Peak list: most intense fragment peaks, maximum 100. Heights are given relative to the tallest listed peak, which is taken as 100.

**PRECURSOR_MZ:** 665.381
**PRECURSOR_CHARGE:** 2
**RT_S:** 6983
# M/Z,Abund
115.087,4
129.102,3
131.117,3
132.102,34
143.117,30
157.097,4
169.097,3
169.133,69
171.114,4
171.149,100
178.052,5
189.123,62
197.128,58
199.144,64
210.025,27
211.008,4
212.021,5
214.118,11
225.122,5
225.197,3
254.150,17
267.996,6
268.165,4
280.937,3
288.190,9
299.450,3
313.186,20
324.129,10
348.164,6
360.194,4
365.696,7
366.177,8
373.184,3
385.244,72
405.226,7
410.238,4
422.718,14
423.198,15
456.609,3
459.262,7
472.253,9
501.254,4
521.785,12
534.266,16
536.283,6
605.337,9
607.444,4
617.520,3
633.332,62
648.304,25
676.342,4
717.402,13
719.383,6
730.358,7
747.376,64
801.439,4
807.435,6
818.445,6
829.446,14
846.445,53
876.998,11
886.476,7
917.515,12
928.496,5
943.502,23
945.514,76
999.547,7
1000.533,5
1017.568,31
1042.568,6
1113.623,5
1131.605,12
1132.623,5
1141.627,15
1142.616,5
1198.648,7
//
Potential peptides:
  VVNPLGHEVPVGL	99%
Mods: none
Chemical formula: C61H100N16O17
Monoisotopic mass: 1328.7452 Da
Bond coverage: 10 of 12
Observed mass: 1328.747 Da
Specificity: one end was not made by the enzyme
Peaks accounted for: 132.102 = y1, 189.123 = y2, 288.190 = y3, 385.244 = y4, 807.435 = y8, 1017.568 = y10, 1131.605 = y11, 199.144 = b2, 313.186 = b3, 410.238 = b4, 717.402 = b7, 846.445 = b8, 945.514 = b9, 1042.568 = b10, 521.785 = b10(2+), 1141.627 = b11, 1198.648 = b12, 171.114 = y2-H2O, 999.547 = y10-H2O, 928.496 = b9-NH3, 171.149 = a2, 818.445 = a8, 917.515 = a9, 129.102 = int VG-CO, 157.097 = int VG, 169.133 = int VP-CO, 197.128 = int VP, 214.118 = int VN, 254.150 = int PVG, 268.165 = int PLG, 324.129 = int GHE, 348.164 = int HEV-H2O, 366.177 = int HEV, 405.226 = int PLGH, 423.198 = int GHEV, 534.266 = int PLGHE, 633.332 = int PLGHEV

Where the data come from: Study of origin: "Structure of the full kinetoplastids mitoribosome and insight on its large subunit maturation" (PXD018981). Organisms in this study: Leishmania tarentolae and Trypanosoma cruzi cruzi. The protease used was trypsin. Acquired on Q Exactive.